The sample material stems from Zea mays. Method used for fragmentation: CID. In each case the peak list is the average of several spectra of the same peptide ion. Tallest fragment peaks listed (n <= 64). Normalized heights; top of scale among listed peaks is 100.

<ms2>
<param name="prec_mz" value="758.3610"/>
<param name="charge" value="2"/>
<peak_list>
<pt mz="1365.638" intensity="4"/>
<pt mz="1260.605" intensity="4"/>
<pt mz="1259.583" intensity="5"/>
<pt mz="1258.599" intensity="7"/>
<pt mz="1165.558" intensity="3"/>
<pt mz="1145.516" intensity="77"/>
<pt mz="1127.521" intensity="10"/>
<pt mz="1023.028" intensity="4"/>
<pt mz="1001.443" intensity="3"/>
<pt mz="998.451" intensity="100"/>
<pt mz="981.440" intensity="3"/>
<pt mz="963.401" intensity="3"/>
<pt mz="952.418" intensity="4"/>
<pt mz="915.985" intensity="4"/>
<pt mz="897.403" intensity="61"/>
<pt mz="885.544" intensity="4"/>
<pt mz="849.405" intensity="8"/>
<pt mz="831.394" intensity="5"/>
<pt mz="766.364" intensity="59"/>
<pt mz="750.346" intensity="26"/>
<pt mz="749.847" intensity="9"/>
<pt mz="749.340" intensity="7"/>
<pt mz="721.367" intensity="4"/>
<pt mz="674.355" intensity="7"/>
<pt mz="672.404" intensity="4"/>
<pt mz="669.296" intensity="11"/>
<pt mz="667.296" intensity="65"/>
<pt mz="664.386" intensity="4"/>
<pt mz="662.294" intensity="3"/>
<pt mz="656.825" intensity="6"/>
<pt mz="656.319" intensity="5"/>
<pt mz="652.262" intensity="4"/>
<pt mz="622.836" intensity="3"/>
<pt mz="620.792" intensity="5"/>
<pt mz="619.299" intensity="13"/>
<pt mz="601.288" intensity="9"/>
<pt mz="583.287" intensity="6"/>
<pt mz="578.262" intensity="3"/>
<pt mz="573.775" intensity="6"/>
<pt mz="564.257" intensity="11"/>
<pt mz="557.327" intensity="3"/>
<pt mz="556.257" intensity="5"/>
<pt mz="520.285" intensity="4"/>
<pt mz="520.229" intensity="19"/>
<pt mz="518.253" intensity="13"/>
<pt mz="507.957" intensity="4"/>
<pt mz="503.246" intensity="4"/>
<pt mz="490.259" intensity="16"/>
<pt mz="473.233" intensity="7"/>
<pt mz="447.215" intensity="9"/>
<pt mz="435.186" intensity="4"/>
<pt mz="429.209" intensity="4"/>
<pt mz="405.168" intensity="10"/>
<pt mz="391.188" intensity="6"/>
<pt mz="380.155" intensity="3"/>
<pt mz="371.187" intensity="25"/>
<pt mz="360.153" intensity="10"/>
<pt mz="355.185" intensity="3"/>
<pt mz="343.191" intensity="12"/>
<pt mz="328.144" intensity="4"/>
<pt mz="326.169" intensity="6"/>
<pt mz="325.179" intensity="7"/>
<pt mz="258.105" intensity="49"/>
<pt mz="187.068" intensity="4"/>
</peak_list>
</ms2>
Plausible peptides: {"ADALFTMVFETDR": "99%"}
Mods: none; Molecular formula: C67H102N16O22S; Calculated monoisotopic mass: 1514.7075 Da; Intensity explained: 79%
Ions assigned:
187.068: b2
258.105: b3
343.191: a4
371.187: b4
380.155: int FTM
391.188: y3
447.215: int DALF
490.259: a5
518.253: b5
520.229: y4
564.257: y9-H2O^2
601.288: b6-H2O
619.299: b6
620.792: y10-H2O^2
656.319: y11-H2O^2
656.825: y11-H2O^2 M+1
667.296: y5
749.340: precursor-H2O^2
749.847: precursor-H2O^2 M+1
750.346: b7
766.364: y6
831.394: b8-H2O
849.405: b8
897.403: y7
998.451: y8
1145.516: y9
1258.599: y10
1259.583: y10 M+1
1260.605: y10 M+2